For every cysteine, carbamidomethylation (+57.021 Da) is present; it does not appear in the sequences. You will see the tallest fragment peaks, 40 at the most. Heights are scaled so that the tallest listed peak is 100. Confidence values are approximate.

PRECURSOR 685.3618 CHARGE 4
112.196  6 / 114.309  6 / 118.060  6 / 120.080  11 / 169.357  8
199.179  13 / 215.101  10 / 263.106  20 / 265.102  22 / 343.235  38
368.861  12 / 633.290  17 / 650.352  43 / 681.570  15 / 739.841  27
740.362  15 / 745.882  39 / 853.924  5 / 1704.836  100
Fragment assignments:
120.080	imm F
199.179	a2
215.101	int DV
343.235	y3
650.352	y6
745.882	b13^2
1704.836	b15
Top candidate: LLPLHHLM(+15.99)EAGFDVDVATLSGYPVK (60%); else something else (40%)
Observed mass: 2737.418 Da

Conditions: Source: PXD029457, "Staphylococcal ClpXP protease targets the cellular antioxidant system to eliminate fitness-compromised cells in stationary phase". The material is from Staphylococcus aureus. Cleavage enzyme: trypsin. The experiment used Orbitrap Fusion Lumos as its mass spectrometer.